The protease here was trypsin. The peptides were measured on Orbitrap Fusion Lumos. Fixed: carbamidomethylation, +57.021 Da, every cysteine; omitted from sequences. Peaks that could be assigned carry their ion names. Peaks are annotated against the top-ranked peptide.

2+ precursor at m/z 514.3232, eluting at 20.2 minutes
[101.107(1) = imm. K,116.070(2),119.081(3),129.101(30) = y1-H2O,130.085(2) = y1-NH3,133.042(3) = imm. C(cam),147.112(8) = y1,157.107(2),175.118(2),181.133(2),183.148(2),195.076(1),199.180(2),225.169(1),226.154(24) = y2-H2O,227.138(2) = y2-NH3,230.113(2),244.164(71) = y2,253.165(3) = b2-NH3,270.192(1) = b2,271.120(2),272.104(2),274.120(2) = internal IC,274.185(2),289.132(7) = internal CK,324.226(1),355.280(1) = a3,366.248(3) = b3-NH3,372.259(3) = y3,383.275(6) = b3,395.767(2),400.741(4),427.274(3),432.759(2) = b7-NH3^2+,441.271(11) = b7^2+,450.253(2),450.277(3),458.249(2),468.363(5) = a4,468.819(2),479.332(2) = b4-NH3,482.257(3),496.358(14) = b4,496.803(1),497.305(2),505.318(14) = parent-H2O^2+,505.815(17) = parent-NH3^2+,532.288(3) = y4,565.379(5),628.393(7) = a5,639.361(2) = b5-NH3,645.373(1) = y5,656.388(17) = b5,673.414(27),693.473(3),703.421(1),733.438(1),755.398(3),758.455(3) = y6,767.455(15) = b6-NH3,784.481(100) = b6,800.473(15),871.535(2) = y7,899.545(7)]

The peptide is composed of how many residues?
Number of residues: 8.

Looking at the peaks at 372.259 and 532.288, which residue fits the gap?
The separation is 160.029, consistent with cysteine (C) with carbamidomethylation at residue mass 160.031.

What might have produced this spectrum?
RIIICKPK
Confidence in the match: 0.99
Other possibilities: none close

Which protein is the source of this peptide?
YokE-like PH domain-containing protein (Fjoh_1370, A5FK72), residues 59 to 66.

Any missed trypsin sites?
Cleavage did not occur after R1; the total is 1.